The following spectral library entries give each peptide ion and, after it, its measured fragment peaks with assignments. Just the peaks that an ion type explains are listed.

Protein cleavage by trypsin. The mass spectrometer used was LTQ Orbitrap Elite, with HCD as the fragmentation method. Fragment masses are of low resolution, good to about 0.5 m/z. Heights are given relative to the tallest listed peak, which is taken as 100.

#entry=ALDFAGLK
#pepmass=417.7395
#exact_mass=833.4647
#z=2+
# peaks
120.10|18.8 (Imm-F)
129.13|19.8 (y1-H2O)
147.12|16.4 (y1)
157.06|100.0 (a2)
185.06|20.4 (b2)
242.19|3.8 (y2-H2O)
260.25|8.3 (y2)
317.27|21.2 (y3)
388.23|19.3 (y4)
389.30|6.8 (y4 M+1)
535.36|25.5 (y5)
536.35|6.2 (y5 M+1)
632.34|4.2 (y6-H2O)
650.42|80.4 (y6)
651.34|20.4 (y6 M+1)
763.49|9.4 (y7)
Reliability: 0.99

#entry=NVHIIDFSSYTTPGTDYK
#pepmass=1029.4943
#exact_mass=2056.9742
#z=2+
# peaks
186.16|12.0 (a2)
310.17|22.7 (y2)
333.15|28.8 (b3-H2O)
351.17|100.0 (b3)
352.17|12.7 (b3 M+1)
447.20|8.7 (b4-NH3)
464.29|30.8 (b4)
465.30|10.6 (b4 M+1)
577.30|13.3 (b5)
583.39|18.8 (y5)
662.28|13.2 (y6-H2O)
680.42|74.5 (y6)
681.46|26.8 (y6 M+1)
692.36|24.1 (b6)
693.32|10.7 (b6 M+1)
822.33|15.4 (b7-NH3)
839.51|13.5 (b7)
882.42|18.7 (y8)
883.48|12.2 (y8 M+1)
1219.61|7.6 (y11)
1366.60|7.9 (y12)
1481.64|17.1 (y13)
1482.71|15.1 (y13 M+1)
1594.87|20.8 (y14)
1595.76|21.7 (y14 M+1)
1707.93|17.1 (y15)
1708.86|10.4 (y15 M+1)
Reliability: 0.99

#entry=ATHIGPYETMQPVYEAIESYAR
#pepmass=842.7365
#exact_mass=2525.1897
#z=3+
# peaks
175.08|8.7 (y1)
310.21|9.1 (b3)
409.24|12.9 (y3)
423.24|11.5 (b4)
496.28|22.4 (y4)
615.36|25.5 (b11++)
625.30|41.3 (y5)
626.34|9.7 (y5 M+1)
649.49|61.0 (y11++)
704.58|20.3 (b13-H2O++ or y12-H2O++)
713.55|25.8 (y12++ or b13++)
738.41|27.9 (y6)
795.04|12.2 (b14++)
809.46|48.6 (y7)
810.38|20.6 (y7 M+1)
859.62|10.3 (b15++)
869.44|20.9 (b8)
938.62|52.0 (y8)
939.55|21.1 (y8 M+1)
952.50|21.3 (b9-H2O)
953.40|14.4 (b9-H2O M+1)
970.50|22.4 (b9)
1084.52|10.1 (y9-NH3 or b10-NH3)
1101.59|100.0 (y9 or b10)
1109.01|8.2 (y19++)
1200.62|15.0 (y10)
1229.62|56.5 (b11)
1230.62|46.4 (b11 M+1)
1297.67|95.2 (y11)
1298.72|79.9 (y11 M+1)
1425.80|16.0 (y12 or b13)
Reliability: 0.99

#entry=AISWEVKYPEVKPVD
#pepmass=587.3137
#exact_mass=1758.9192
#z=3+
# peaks
157.12|100.0 (a2)
159.05|9.1 (Imm-W)
185.11|30.4 (b2)
215.14|9.0 (y2-H2O)
272.13|7.3 (b3)
330.18|45.7 (y3)
392.42|18.1 (y7++)
399.22|49.2 (b7-H2O++ or b7-NH3++)
458.26|11.2 (y4 or b4)
557.28|10.0 (y5)
569.42|9.5 (b5-H2O)
643.07|18.4 (b11-H2O++ or y11-H2O++)
651.70|14.2 (y11++ or b11++)
686.42|10.0 (y6 or b6)
783.49|37.3 (y7)
784.52|15.9 (y7 M+1)
788.72|82.6 (y13++)
814.52|5.0 (b7)
946.54|18.9 (y8)
947.52|8.7 (y8 M+1)
1074.58|10.7 (y9 or b9)
1173.72|4.4 (y10)
Reliability: 0.99